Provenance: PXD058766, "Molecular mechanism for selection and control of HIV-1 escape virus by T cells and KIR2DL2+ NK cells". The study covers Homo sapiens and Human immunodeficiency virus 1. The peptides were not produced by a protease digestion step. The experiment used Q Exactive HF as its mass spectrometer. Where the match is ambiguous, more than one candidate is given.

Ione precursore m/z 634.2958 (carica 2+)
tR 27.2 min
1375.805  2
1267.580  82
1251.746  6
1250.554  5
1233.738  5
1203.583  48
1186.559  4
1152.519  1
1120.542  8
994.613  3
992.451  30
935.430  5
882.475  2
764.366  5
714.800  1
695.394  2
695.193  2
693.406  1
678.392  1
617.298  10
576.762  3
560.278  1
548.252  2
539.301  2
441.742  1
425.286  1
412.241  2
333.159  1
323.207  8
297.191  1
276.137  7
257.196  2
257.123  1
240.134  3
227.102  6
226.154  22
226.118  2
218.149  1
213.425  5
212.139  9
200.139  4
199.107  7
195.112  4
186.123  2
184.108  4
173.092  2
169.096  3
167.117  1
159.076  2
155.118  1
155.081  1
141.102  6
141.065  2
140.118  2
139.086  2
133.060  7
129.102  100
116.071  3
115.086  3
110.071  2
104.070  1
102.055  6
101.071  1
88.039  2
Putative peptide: M[Oxidation]KGGNFGGRSSGP
Conf.: almost certain
PTMs: oxidation on M1
Calculated mass: 1266.5775 Da
Bond coverage: 8 of 12
Neutral mass: 1266.577 Da
Fragment annotation: 116.071: y1, 155.081: y2-18, 173.092: y2, 212.139: b2-64, 276.137: b2, 333.159: b3, 548.252: b11(2+), 560.278: y6, 576.762: b12(2+), 617.298: y7, 764.366: y8, 935.430: y10, 992.451: y11, 1120.542: y12, 1152.519: b12, 1267.580: p